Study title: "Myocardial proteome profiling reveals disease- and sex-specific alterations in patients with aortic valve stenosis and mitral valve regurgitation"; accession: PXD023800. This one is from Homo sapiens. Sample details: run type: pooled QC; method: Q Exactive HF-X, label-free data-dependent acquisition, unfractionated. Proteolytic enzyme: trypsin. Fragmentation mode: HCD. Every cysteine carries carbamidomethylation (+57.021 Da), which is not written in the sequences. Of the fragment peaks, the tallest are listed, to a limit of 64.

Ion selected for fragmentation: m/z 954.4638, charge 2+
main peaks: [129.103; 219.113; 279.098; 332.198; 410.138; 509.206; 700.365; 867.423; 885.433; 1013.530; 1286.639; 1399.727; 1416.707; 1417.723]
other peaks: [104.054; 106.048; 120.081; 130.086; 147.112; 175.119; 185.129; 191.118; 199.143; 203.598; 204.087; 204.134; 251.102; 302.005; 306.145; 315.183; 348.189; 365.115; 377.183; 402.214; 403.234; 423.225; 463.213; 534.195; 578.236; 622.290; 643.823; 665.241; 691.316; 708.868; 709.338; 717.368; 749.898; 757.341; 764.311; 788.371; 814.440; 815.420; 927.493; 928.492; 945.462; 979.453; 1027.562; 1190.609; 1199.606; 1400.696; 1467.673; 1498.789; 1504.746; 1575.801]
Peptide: DYMVISWKPPLDDGGSK
Confidence in the match: 99%
Protein: Titin (TTN, Q8WZ42)
Organism: Homo sapiens
Neutral mass: 1906.913 Da
Ions assigned: 885.433 y9 | 410.138 b3 | 509.206 b4 | 700.365 y13++ | 1286.639 y12 | 279.098 b2 | 1013.530 y10 | 1399.727 y13 | 867.423 y9-H2O | 129.103 y1-H2O | 348.189 y4 | 1199.606 y11 | 463.213 y5 | 622.290 b5 | 945.462 precursor-H2O++ | 815.420 y15++ | 251.102 a2 | 578.236 y6 | 788.371 y8 | 749.898 y14++ | 1498.789 y14 | 130.086 y1-NH3 | 315.183 int WK | 104.054 imm(M) | 147.112 y1 | 402.214 int SWK | 423.225 int PPLD | 643.823 y12++